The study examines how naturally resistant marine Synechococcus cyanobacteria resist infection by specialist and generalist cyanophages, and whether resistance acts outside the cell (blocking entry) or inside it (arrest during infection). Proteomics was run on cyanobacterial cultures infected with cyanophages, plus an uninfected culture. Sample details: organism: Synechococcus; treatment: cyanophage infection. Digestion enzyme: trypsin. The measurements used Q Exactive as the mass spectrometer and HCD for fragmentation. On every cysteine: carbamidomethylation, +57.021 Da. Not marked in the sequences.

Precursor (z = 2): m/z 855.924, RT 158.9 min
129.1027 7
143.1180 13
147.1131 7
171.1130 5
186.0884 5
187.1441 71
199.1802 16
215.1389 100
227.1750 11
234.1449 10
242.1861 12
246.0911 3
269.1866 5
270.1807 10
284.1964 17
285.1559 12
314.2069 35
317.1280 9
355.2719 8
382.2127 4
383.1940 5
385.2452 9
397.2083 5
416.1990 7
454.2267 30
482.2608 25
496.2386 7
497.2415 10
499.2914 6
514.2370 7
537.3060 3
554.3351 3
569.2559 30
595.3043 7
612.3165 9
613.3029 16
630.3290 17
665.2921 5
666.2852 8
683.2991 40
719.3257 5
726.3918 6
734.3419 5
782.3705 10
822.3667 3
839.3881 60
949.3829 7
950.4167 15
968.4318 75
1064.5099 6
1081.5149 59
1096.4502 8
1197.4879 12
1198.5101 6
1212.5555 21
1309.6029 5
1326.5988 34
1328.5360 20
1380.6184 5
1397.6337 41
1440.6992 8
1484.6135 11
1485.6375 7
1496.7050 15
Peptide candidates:
1. TLVANMIEGVNN(deam)GYSK (high, 99%)
Chemical formula: C73H119N19O26S | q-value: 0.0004
What each peak is:
129.1027,y1-H2O
143.1180,int(VA-CO)
147.1131,y1
171.1130,int(VA)
186.0884,int(AN)
187.1441,a2
215.1389,b2
234.1449,y2
246.0911,int(NM)
284.1964,int(LVA)
285.1559,int(VAN)
314.2069,b3
317.1280,int(ANM)
385.2452,b4
397.2083,y3
416.1990,int(VANM)
454.2267,y4
482.2608,b5-NH3
499.2914,b5
569.2559,y5
612.3165,b6-H2O
613.3029,b6-NH3
630.3290,b6
665.2921,y6-H2O
683.2991,y6
726.3918,b7-NH3
782.3705,y7
822.3667,y8-NH3
839.3881,y8
950.4167,y9-H2O
968.4318,y9
1081.5149,y10
1212.5555,y11
1326.5988,y12
1380.6184,y13-NH3
1397.6337,y13
1496.7050,y14